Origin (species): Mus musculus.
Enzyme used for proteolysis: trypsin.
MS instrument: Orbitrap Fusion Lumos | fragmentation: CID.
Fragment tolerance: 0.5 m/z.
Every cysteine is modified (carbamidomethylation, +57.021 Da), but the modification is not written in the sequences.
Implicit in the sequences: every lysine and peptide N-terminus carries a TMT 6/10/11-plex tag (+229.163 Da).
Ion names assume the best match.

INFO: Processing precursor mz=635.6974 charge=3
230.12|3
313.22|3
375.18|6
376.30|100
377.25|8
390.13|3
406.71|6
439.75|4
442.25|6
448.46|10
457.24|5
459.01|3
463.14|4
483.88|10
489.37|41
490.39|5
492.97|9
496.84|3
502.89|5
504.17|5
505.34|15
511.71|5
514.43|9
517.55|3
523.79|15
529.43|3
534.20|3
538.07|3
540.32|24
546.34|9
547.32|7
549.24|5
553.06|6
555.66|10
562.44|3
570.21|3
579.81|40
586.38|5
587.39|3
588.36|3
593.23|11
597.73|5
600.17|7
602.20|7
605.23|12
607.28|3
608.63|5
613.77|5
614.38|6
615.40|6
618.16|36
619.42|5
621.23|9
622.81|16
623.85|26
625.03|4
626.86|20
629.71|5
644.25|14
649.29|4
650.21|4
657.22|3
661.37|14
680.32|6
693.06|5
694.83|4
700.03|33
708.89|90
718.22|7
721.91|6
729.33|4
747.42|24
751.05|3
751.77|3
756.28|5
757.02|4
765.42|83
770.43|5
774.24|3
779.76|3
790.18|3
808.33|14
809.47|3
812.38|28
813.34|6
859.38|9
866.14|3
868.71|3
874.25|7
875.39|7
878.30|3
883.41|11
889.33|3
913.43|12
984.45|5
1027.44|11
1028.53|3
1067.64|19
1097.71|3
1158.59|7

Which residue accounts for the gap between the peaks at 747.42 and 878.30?
Spacing 130.88 -> methionine (M), residue mass 131.04.

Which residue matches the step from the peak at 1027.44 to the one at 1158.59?
The match is methionine (M): gap 131.15, residue mass 131.04.

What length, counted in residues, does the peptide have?
Peptide length = 12 residues.

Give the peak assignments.
- 376.30: y1 +K
- 489.37: y2 +L
- 618.16: y3 +E
- 747.42: y4 +E
- 878.30: y5 +M
- 812.38: b5
- 913.43: b6 +T
- 1027.44: b7 +N
- 514.43: b7²⁺
- 1158.59: b8 +M
- 579.81: b8²⁺
- 644.25: b9²⁺ +E
- 708.89: b10²⁺ +E
- 765.42: b11²⁺ +L
- 729.33: y4-H2O
- 448.46: b6-H2O²⁺
- 505.34: b7-H2O²⁺
- 700.03: b10-H2O²⁺
- 377.25: y1 iso1
- 490.39: y2 iso1
- 813.34: b5 iso1
- 1028.53: b7 iso1

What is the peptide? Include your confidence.
LNELLTNMEELK (99%)

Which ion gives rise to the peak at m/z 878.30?
That peak, m/z 878.30, is y5: the last 5 residues (MEELK), charge 1+.

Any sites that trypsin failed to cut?
No.